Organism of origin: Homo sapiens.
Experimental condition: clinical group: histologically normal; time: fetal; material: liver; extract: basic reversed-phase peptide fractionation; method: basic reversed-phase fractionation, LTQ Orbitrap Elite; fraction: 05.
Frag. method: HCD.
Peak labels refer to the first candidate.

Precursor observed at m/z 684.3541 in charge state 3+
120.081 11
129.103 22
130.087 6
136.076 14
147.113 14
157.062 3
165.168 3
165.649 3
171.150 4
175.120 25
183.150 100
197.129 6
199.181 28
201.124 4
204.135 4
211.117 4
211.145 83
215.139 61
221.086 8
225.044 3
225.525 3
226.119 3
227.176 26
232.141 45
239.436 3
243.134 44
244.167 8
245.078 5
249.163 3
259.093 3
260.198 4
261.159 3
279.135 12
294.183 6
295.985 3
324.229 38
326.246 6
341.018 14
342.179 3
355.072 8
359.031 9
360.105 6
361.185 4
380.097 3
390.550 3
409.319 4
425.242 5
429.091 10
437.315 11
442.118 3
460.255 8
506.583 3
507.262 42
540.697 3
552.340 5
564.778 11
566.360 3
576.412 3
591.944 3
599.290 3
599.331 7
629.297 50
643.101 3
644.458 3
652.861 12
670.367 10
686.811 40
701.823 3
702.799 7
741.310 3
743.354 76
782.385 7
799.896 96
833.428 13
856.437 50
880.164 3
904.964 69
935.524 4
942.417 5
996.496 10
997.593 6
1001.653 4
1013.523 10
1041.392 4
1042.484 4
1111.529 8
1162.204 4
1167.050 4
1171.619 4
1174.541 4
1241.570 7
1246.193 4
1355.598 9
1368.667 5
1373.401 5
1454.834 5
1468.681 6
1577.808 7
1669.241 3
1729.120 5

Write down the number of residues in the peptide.
The peptide has 17 residues.

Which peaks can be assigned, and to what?
- immonium Y, 136.076
- y1, 175.120
- internal PL-CO, 183.150
- internal LL-CO, 199.181
- internal PL, 211.145
- a2, 215.139
- internal LL, 227.176
- y2, 232.141
- b2, 243.134
- internal DE, 245.078
- internal PLL, 324.229
- internal DED, 360.105
- y3, 361.185
- internal PLLI, 437.315
- y4, 460.255
- y8²⁺, 507.262
- internal PLLID, 552.340
- y9²⁺, 564.778
- b5, 566.360
- y5-NH3, 599.331
- y10²⁺, 629.297
- y6-NH3, 670.367
- y11²⁺, 686.811
- y12²⁺, 743.354
- y13²⁺, 799.896
- y7-NH3, 833.428
- y14²⁺, 856.437
- y15²⁺, 904.964
- y8-NH3, 996.496
- y8, 1013.523
- y9-NH3, 1111.529
- y11-NH3, 1355.598
- y12-NH3, 1468.681

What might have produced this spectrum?
* IEPLLIDEDYYARVEGR, probability 0.99

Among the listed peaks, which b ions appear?
b2 and b5.

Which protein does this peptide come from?
Splicing factor 3B subunit 1 (SF3B1, O75533), residues 578 to 594.

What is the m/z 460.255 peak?
The signal at m/z 460.255 is annotated y4: the last 4 residues (VEGR), charge 1+.